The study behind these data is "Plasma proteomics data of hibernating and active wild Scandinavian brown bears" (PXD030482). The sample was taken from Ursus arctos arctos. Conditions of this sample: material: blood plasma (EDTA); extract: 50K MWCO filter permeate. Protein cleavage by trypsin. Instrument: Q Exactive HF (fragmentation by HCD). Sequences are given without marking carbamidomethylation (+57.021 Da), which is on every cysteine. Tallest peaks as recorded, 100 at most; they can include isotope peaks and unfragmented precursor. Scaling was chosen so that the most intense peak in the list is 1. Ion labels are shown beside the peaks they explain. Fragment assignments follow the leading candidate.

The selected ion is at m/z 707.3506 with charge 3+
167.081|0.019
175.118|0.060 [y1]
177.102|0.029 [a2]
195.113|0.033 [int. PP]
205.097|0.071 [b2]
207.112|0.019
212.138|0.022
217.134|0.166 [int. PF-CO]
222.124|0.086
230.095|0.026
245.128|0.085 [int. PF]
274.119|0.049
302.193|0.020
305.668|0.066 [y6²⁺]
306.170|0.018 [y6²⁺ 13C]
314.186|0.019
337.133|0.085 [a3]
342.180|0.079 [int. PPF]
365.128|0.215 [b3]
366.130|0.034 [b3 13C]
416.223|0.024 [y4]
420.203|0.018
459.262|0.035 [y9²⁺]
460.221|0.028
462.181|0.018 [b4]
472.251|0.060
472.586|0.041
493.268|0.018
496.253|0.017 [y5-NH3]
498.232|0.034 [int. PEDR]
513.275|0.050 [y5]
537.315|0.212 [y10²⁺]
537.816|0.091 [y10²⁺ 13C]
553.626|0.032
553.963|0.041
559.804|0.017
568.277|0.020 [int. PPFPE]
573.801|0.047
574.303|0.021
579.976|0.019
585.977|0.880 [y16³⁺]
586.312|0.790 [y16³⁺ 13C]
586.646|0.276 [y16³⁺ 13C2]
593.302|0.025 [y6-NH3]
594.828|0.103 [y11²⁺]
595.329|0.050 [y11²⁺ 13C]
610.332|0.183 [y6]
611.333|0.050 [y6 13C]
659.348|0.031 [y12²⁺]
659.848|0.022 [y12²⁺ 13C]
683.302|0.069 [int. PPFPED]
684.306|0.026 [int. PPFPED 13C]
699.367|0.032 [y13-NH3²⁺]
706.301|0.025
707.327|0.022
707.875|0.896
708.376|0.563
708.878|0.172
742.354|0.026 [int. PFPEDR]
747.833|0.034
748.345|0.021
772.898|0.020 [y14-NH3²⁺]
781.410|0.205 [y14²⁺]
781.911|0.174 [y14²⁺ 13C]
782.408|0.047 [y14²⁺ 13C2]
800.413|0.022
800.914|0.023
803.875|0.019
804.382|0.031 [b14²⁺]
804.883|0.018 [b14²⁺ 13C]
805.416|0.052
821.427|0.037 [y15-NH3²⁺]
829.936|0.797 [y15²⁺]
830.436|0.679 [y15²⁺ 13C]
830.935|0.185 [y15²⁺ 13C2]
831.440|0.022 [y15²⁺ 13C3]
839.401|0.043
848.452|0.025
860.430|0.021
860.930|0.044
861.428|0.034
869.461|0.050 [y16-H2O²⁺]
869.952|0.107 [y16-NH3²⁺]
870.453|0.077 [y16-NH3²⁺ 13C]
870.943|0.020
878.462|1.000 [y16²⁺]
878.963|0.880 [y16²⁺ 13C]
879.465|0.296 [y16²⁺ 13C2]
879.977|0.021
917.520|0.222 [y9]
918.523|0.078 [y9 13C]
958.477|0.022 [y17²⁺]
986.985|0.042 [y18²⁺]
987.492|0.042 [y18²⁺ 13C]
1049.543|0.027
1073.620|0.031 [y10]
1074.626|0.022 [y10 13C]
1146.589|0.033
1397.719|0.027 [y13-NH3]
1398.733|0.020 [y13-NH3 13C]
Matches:
1) FGCPPFPEDRPPLPPPGSR - firm
Chemical formula: C97H142N26O26S
Theoretical neutral mass: 2119.0309 Da
Matched intensity: 77%